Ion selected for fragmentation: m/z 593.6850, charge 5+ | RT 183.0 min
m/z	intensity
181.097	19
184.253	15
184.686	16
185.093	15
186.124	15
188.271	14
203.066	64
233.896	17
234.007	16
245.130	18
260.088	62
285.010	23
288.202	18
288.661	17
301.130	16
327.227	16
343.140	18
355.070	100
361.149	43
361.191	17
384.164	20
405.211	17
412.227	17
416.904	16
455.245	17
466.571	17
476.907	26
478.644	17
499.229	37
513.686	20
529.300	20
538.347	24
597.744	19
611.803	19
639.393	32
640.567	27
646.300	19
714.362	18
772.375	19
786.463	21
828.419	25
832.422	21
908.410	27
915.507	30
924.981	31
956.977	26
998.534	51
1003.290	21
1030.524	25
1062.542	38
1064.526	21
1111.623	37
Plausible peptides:
1. SDGFPTYHFASVIDDHLM(ox)EFTHIIR (confidence 0.99)
PTMs: oxidation on M18
Formula: C135H194N34O40S
Calculated monoisotopic mass: 2963.3912 Da
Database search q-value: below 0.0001
Protein match: Glutamate--tRNA ligase (gltX, Q9F724)
Residues: 197-221
Organism: Chlorobaculum tepidum
Neutral mass: 2963.389 Da
Stretches of unproven order: S1-D2, F4-H8, A10-V12, I13-D14, D15-L17, H22-I23, I24-R25
Peak labels: {"b2": 203.066, "b3": 260.088, "y2": 288.202, "internal FASV": 405.211, "internal PTYH": 499.229, "y4": 538.347, "y5": 639.393, "b12-H2O++": 646.300, "y11++": 714.362, "y6": 786.463, "y13++": 828.419, "y7": 915.507, "y16-CH4SO++": 924.981, "y16++": 956.977, "y17++": 1030.524, "y8": 1062.542, "y9-CH4SO": 1111.623}

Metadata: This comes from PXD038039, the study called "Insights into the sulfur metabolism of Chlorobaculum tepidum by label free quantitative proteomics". This one is from Chlorobaculum tepidum TLS. The sample: material: whole cell lysate; time: 40 hours post incubation. Proteolysis: trypsin. Spectra were acquired by HCD fragmentation.